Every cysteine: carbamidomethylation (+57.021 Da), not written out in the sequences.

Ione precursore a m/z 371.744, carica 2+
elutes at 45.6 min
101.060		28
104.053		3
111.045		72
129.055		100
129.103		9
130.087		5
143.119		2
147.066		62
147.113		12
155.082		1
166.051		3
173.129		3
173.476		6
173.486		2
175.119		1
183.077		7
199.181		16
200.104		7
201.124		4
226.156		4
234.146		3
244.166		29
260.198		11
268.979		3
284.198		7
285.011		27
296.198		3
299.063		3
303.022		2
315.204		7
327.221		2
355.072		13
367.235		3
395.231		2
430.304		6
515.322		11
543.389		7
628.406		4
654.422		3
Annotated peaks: 147.113 is y(1) +K, 260.198 is y(2) +L, 430.304 is y(4) +GI, 543.389 is y(5) +L, 200.104 is b(2) +AQ, 129.103 is y(1)-H2O, 130.087 is y(1)-NH3, 654.422 is y(6)-NH3, 183.077 is b(2)-NH3
Proposed sequence: AQLGILK - strong, 90%
Calculated mass: 741.4749 Da; Intensity explained: 14%; Backbone bonds with an ion: 4 of 6; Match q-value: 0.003; Protein match: ATP synthase subunit delta (atpH, Q72E01); Location: 170-176; Protein's organism: Nitratidesulfovibrio vulgaris

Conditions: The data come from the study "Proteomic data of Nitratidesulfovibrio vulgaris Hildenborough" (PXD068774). The origin of the sample is Nitratidesulfovibrio vulgaris str. Hildenborough. The sample: strain: Hildenborough DSM 644; material: whole cell pellet; treatment: no sulfamethoxazole; dose: 0 µM; medium: hydrogen, acetate, sulfate; time: day 31, late stationary phase; extract: tryptic digest of crude extract. Protein cleavage by trypsin. Spectra were acquired by HCD fragmentation; the instrument was Orbitrap Fusion.